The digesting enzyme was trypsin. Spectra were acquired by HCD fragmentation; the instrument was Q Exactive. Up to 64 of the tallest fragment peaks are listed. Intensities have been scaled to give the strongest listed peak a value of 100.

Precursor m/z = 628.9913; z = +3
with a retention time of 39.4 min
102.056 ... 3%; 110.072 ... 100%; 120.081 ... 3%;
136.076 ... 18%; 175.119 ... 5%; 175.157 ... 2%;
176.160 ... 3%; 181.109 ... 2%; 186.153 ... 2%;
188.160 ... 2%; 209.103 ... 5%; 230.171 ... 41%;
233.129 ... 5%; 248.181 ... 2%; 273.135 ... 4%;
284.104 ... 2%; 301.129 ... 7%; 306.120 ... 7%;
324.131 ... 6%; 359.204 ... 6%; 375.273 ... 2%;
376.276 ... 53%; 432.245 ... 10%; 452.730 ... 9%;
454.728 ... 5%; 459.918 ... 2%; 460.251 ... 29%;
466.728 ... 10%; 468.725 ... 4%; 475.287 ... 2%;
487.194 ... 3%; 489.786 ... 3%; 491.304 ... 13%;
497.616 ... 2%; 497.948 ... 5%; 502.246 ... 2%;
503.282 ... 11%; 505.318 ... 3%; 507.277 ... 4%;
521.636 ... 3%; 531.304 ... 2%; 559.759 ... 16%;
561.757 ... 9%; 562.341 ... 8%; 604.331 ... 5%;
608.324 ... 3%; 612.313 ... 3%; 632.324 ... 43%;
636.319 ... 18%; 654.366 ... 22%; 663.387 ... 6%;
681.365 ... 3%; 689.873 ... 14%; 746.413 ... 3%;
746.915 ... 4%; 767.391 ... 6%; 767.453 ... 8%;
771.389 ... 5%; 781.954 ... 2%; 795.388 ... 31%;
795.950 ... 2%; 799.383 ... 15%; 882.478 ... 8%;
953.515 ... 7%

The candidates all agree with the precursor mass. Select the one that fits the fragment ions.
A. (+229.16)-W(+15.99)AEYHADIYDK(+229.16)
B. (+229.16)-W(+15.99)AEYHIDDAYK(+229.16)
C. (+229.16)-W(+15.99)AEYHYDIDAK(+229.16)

Answer: A
Matches among the b and y ions: 13 for A, 7 for B and 8 for C.

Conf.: high
Peaks accounted for: 110.072 imm(H); 376.276 y1; 632.324 b3; 230.171 cleaved tag; 795.388 b4; 654.366 y3; 136.076 imm(Y); 559.759 b7++; 491.304 y2; 503.282 b2; 466.728 b5++; 432.245 b1; 767.453 y4; 882.478 y5; 301.129 int YH; 953.515 y6; 324.131 int HAD; 767.391 a4; 209.103 int HA; 604.331 a3; 273.135 int YH-CO; 102.056 imm(E); 487.194 int YHAD; 475.287 a2; 181.109 int HA-CO; 502.246 b6++